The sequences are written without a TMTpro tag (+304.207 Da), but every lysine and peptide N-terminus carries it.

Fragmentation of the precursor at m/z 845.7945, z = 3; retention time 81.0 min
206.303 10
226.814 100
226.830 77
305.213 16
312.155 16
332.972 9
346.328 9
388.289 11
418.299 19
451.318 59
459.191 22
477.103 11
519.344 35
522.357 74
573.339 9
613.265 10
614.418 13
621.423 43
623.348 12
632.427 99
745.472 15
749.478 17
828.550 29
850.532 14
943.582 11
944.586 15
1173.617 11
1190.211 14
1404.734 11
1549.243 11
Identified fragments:
632.427 b3
522.357 y2
451.318 y1
621.423 y3
519.344 b2
828.550 b5
459.191 int PVDM[Oxidation]
418.299 b1
749.478 y4
305.213 cleaved tag
312.155 int PVD
850.532 y5
614.418 b3-H2O
943.582 b6
Best candidate: LTIPVDM[Oxidation]ATEFM[Oxidation]TQVAK - confident
Theoretical neutral mass: 2534.3621 Da; Matched intensity: 58%; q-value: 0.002; Precursor neutral mass: 2534.362 Da

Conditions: Peptides were produced with trypsin as the protease. For these measurements the instrument was Orbitrap Fusion Lumos.